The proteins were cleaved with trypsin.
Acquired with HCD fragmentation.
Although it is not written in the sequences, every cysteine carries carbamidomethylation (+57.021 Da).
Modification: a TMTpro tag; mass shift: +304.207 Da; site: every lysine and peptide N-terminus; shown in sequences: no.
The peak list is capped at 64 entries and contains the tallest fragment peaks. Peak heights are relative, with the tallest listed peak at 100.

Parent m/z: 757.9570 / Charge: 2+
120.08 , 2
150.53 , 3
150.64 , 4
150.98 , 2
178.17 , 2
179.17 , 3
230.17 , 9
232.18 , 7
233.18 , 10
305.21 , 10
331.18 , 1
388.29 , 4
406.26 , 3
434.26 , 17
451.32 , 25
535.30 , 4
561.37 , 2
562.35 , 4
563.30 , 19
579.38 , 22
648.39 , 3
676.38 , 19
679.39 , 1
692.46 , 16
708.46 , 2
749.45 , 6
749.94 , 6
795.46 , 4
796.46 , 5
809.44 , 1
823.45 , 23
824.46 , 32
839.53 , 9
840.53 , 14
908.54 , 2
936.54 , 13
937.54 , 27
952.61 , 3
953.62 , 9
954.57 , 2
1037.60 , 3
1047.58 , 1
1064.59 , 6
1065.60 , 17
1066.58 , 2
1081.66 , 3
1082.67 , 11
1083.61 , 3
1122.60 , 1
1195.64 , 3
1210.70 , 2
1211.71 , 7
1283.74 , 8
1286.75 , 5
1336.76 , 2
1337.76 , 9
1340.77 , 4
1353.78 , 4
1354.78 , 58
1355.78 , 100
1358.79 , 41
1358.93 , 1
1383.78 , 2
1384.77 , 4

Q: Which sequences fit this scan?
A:
* EELFIQK | 0.99

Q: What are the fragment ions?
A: 451.32 y1 +K, 579.38 y2 +Q, 692.46 y3 +I, 839.53 y4 +F, 952.61 y5 +L, 1081.66 y6 +E, 434.26 b1 +E, 563.30 b2 +E, 676.38 b3 +L, 823.45 b4 +F, 936.54 b5 +I, 1064.59 b6 +Q, 561.37 y2-H2O, 562.35 y2-NH3, 406.26 a1, 535.30 a2, 648.39 a3, 795.46 a4, 908.54 a5, 120.08 imm F, 305.21 tag ion

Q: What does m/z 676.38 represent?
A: Ion b3 is the peak at m/z 676.38: the first 3 residues (EEL), charge 1+.

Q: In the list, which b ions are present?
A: b1, b2, b3, b4, b5 and b6.